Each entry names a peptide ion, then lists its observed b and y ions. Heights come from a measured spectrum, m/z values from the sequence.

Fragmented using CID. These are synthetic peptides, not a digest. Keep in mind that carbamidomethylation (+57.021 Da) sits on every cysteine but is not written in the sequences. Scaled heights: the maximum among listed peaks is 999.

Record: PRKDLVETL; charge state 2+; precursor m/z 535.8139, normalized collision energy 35
233.150 320 y2
254.161 250 b2
355.221 30 b6^2+
362.192 60 y3
382.256 70 b3
419.743 190 b7^2+
461.261 999 y4
470.267 789 b8^2+
487.287 10 y8^2+
497.283 260 b4
574.345 70 y5
610.367 80 b5
709.436 440 b6
817.467 160 y7
838.478 589 b7
939.526 20 b8

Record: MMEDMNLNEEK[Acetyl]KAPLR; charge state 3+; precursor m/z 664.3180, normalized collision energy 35
263.088 50 b2
385.256 20 y3
392.131 20 b3
456.293 20 y4
507.158 30 b4
563.814 60 y9^2+
620.356 30 y10^2+
638.198 10 b5
677.378 50 y11^2+
742.898 100 y12^2+
800.412 230 y13^2+
803.849 10 b13^2+
865.325 999 b7
930.453 300 y15^2+

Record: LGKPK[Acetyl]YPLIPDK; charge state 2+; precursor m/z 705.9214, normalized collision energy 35
262.140 40 y2
299.208 40 b3
359.193 559 y3
472.277 50 y4
526.829 20 b9^2+
556.821 210 y9^2+
566.366 50 b5
620.869 230 y10^2+
632.869 20 b11^2+
649.379 40 y11^2+
682.413 150 y6
729.429 120 b6
826.482 10 b7
845.477 70 y7
939.566 80 b8
1015.582 20 y8
1052.650 999 b9
1112.635 779 y9
1264.730 70 b11

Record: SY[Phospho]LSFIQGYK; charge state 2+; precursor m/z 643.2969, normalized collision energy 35
310.176 30 y2
331.069 749 b2
367.198 230 y3
444.153 470 b3
478.266 90 y8^2+
495.256 370 y4
531.185 230 b4
599.781 80 y9^2+
608.340 470 y5
678.253 90 b5
755.409 500 y6
791.338 180 b6
842.441 999 y7
919.396 140 b7
955.525 979 y8
976.418 20 b8
1139.481 130 b9